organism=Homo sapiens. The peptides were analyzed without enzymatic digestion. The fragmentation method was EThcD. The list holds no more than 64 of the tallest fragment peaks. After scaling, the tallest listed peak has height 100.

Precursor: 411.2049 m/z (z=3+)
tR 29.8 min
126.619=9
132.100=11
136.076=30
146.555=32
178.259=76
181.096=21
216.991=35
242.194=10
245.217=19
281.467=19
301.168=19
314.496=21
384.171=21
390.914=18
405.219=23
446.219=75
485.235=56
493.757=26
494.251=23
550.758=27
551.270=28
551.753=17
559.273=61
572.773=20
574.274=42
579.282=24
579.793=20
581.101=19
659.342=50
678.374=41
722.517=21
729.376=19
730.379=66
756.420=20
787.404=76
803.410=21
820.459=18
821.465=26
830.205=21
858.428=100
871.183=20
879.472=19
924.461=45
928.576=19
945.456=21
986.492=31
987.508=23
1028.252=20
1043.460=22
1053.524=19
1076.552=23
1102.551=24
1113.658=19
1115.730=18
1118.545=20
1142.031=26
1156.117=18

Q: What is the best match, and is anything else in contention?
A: {"YQHQRQQML": 0.99}

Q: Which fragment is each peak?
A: {"132.10": "y1+", "803.41": "y6+", "659.34": "z5+", "787.40": "z6+", "924.46": "z7+", "485.24": "b7++", "550.76": "b8++", "181.10": "c1+", "446.22": "c3+", "574.27": "c4+", "730.38": "c5+", "858.43": "c6+", "986.49": "c7+", "493.76": "c7++", "559.27": "c8++", "1053.52": "z8+H+", "136.08": "imm. Y"}

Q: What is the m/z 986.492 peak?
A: At m/z 986.492: c7+, corresponding to the first 7 residues (YQHQRQQ), charge 1+.